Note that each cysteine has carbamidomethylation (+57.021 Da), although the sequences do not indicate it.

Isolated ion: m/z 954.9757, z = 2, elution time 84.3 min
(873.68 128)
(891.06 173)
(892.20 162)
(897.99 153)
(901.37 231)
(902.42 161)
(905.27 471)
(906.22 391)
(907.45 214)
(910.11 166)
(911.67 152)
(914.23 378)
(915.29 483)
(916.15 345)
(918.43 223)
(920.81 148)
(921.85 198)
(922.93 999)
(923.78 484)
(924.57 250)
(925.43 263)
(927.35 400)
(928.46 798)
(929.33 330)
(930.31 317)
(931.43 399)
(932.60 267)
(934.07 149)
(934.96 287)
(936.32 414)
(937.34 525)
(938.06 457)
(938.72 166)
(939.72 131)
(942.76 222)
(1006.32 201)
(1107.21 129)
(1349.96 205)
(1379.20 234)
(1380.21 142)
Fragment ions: no assignments
Possible peptides:
1) VPSDMPLYDILNEFQK (45%)
2) ARHYCNISLSETSKSR (5%)
The fragments do not clearly separate these candidates.
Observed mass: 1907.937 Da

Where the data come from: enzyme=trypsin. The fragments were produced by CID. The fragment scans are low resolution (about ±0.5 m/z).